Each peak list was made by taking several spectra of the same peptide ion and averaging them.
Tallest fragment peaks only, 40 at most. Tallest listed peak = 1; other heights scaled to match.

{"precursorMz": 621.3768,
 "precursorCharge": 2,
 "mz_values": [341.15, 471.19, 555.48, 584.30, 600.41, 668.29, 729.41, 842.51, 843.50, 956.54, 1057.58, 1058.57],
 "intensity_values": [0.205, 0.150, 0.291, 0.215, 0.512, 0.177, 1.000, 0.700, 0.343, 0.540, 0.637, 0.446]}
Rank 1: LATNLENLILK (confidence 99%)
PTMs: none | Calculated mass: 1240.7391 Da | Bonds covered: 5 of 10
Ions assigned: y5 600.41; y6 729.41; y7 842.51; y7 M+1 843.50; y8 956.54; y9 1057.58; y9 M+1 1058.57

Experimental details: Organism: Zea mays. The method of fragmentation was HCD. Fragment m/z values are accurate only to about 0.5.